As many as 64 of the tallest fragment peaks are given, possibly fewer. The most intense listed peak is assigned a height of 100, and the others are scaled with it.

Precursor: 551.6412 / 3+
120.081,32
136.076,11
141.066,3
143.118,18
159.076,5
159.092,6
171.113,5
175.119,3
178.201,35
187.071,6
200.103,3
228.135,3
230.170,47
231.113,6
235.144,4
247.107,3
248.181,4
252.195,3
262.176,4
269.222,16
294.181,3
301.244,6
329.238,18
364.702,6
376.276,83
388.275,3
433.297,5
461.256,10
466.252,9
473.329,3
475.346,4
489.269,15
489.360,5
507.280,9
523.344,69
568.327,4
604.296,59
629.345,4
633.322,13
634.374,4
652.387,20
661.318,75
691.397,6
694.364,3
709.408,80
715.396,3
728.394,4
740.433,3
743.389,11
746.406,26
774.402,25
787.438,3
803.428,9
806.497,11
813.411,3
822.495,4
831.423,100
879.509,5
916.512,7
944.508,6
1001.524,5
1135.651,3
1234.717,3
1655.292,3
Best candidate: (+229.16)-VC(+57.02)N(+0.98)GIGIGEFK(+229.16), probability 0.99
Formula: C68[13C]8H123N15[15N]2O21S; Calculated mass: 1651.9009 Da; Cleavages seen: 10 of 10; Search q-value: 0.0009; Organism: Mus musculus; Neutral mass: 1651.902 Da
Assignments:
120.081,32 imm F
136.076,11 unassigned
141.066,3 unassigned
143.118,18 int GI-CO
159.076,5 int GE-CO
159.092,6 unassigned
171.113,5 int GI
175.119,3 unassigned
178.201,35 unassigned
187.071,6 int GE
200.103,3 unassigned
228.135,3 int GIG
230.170,47 intact tag
231.113,6 unassigned
235.144,4 unassigned
247.107,3 unassigned
248.181,4 unassigned
252.195,3 unassigned
262.176,4 y2^2
269.222,16 unassigned
294.181,3 unassigned
301.244,6 a1
329.238,18 b1
364.702,6 unassigned
376.276,83 y1
388.275,3 unassigned
433.297,5 unassigned
461.256,10 unassigned
466.252,9 unassigned
473.329,3 unassigned
475.346,4 unassigned
489.269,15 b2
489.360,5 unassigned
507.280,9 unassigned
523.344,69 y2
568.327,4 unassigned
604.296,59 b3
629.345,4 unassigned
633.322,13 a4
634.374,4 y3-H2O
652.387,20 y3
661.318,75 b4
691.397,6 y4-H2O
694.364,3 unassigned
709.408,80 y4
715.396,3 unassigned
728.394,4 unassigned
740.433,3 unassigned
743.389,11 unassigned
746.406,26 a5
774.402,25 b5
787.438,3 unassigned
803.428,9 a6
806.497,11 unassigned
813.411,3 b6-H2O
822.495,4 y5
831.423,100 b6
879.509,5 y6
916.512,7 a7
944.508,6 b7
1001.524,5 b8
1135.651,3 unassigned
1234.717,3 unassigned
1655.292,3 unassigned

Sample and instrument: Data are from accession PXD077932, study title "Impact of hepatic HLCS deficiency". The sample analysed here came from Mus musculus. Recorded for this sample: run type: fraction series; material: liver; genotype: Hlcs floxed; time: 24 h fasted; tmt mix: eGFP-injected control and iCre-injected Hlcs liver knockout; fraction: 6. Digest: trypsin. The measurements used Orbitrap Fusion Lumos as the mass spectrometer and HCD for fragmentation.